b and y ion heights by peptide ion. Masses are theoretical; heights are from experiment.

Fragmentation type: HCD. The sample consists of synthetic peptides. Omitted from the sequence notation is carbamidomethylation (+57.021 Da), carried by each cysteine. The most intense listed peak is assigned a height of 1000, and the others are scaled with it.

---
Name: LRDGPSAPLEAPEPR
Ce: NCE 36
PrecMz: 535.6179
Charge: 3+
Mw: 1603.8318
peak_mz: [175.119,249.637,270.150,270.192,272.172,285.156,313.666,349.185,385.219,397.711,401.214,442.241,454.745,498.267,569.304,582.306,626.326,667.341,697.363,698.347,811.431,907.500,908.484,1036.542,1107.579]
relInt: [70,200,20,20,760,20,10,50,40,110,30,30,80,730,530,30,160,60,980,1000,290,100,210,90,20]
ion: ["y1","y4²⁺","b5²⁺","b2","y2","y5²⁺","b6²⁺","b7²⁺","b3","b8²⁺","y3","b4","y8²⁺","y4","y5","y11²⁺","b6","b13²⁺","b7","y6","y7","b9","y8","b10","b11"]

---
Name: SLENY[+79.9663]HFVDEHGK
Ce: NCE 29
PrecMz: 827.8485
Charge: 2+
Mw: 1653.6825
peak_mz: [147.113,201.123,204.134,341.193,444.209,470.236,585.263,663.269,684.331,687.239,726.285,727.790,754.796,784.332,824.297,831.400,968.458,971.366,1070.434,1185.461,1211.488,1325.531]
relInt: [110,340,620,590,90,930,720,420,390,300,410,560,170,120,320,390,540,440,500,1000,110,110]
ion: ["y1","b2","y2","y3","b4","y4","y5","y10²⁺","y6","b5","b11²⁺","y11²⁺","b12²⁺","y12²⁺","b6","y7","y8","b7","b8","b9","y9","y10"]

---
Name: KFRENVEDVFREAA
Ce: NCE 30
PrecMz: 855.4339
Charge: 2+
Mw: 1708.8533
peak_mz: [161.092,276.171,290.135,432.272,446.236,509.751,559.285,561.314,593.304,632.820,675.357,692.373,710.870,717.852,774.426,775.392,791.386,807.400,810.910,903.468,936.442,1018.495,1035.510,1117.564,1149.553,1264.632,1278.596]
relInt: [30,20,10,130,60,80,70,80,80,40,30,1000,290,160,40,240,150,170,130,160,90,820,70,60,100,40,120]
ion: ["y2","b2","y3","b3","y4","b8²⁺","b9²⁺","b4","y5","b10²⁺","b5","y6","b11²⁺","y12²⁺","b6","b12²⁺","y13²⁺","y7","b13²⁺","b7","y8","b8","y9","b9","y10","b10","y11"]

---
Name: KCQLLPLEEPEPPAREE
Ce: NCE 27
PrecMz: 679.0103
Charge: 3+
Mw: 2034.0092
peak_mz: [148.060,301.151,322.183,349.677,370.710,414.198,427.252,433.204,462.725,491.773,504.241,527.246,530.276,556.294,601.294,604.821,643.360,669.342,696.836,698.347,740.412,753.378,827.389,853.496,924.442,953.964,982.539,1053.485,1111.582,1182.527,1337.677]
relInt: [30,30,20,1000,90,10,20,20,560,40,20,20,70,50,140,10,550,20,110,920,20,20,70,120,470,10,140,40,290,20,30]
ion: ["y1","y5²⁺","b5²⁺","y6²⁺","b6²⁺","y7²⁺","b7²⁺","y3","y8²⁺","b8²⁺","y4","y9²⁺","b4","b9²⁺","y5","b10²⁺","b5","b11²⁺","y12²⁺","y6","b6","y13²⁺","y7","b7","y8","y16²⁺","b8","y9","b9","y10","b11"]

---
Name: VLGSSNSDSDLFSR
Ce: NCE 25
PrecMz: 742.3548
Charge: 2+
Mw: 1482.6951
peak_mz: [175.119,213.160,262.151,270.181,357.213,409.219,444.245,520.736,522.303,558.288,564.252,607.768,636.279,637.330,645.320,692.821,724.362,760.347,839.389,926.421,962.406,1040.464,1075.490,1127.496,1214.528,1222.559,1271.550,1384.634]
relInt: [50,580,180,180,110,200,30,20,140,40,70,50,350,70,40,490,250,40,270,320,30,290,20,350,170,20,1000,30]
ion: ["y1","b2","y2","b3","b4","y3","b5","y9²⁺","y4","b6","y10²⁺","y11²⁺","y12²⁺","y5","b7","y13²⁺","y6","b8","y7","y8","b10","y9","b11","y10","y11","b12","y12","y13"]

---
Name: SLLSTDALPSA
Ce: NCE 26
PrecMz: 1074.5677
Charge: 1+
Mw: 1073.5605
peak_mz: [201.123,274.140,314.207,387.224,401.239,617.314,688.351,801.435]
relInt: [97,486,153,167,83,194,1000,542]
ion: ["b2","y3","b3","y4","b4","b6","b7","b8"]

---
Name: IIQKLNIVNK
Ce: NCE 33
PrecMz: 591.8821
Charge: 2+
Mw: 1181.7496
peak_mz: [147.113,227.175,261.156,355.234,360.224,473.308,478.798,483.329,535.340,596.413,700.435,710.456,823.540,828.530,956.589]
relInt: [1000,270,873,175,190,127,206,143,286,143,540,254,206,556,714]
ion: ["y1","b2","y2","b3","y3","y4","y8²⁺","b4","y9²⁺","b5","y6","b6","b7","y7","y8"]

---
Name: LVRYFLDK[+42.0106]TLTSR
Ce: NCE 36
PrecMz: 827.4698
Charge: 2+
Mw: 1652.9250
peak_mz: [175.119,213.160,262.151,363.199,369.261,476.283,532.324,577.330,589.832,679.393,721.394,747.436,770.928,792.477,862.463,907.504,975.547,1077.609,1122.615,1178.657,1285.679,1291.741,1479.821]
relInt: [410,180,80,80,250,30,30,70,40,90,120,1000,80,130,230,980,250,150,360,160,490,30,40]
ion: ["y1","b2","y2","y3","b3","y4","b4","y5","b9²⁺","b5","y11²⁺","y6","y12²⁺","b6","y7","b7","y8","b8","y9","b9","y10","b10","b12"]

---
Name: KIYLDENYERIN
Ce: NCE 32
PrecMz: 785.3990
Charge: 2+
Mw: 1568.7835
peak_mz: [133.061,242.186,402.246,405.250,531.289,662.830,808.395,937.437,1052.464,1165.548,1328.612,1441.696]
relInt: [281,193,193,140,175,175,281,404,667,667,1000,193]
ion: ["y1","b2","y3","b3","y4","b10²⁺","y6","y7","y8","y9","y10","y11"]

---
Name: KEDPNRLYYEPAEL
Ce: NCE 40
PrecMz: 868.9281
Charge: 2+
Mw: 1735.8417
peak_mz: [132.102,258.145,261.145,332.182,373.172,427.230,429.234,508.762,584.267,590.293,654.815,703.341,740.369,853.453,1016.516,1153.589,1179.579,1308.622,1364.684]
relInt: [757,270,270,189,1000,81,946,270,54,135,189,162,324,189,405,135,216,514,351]
ion: ["y1","b2","y2","y3","b3","b7²⁺","y4","b8²⁺","b5","b9²⁺","b10²⁺","b11²⁺","b6","b7","b8","y9","b9","b10","y11"]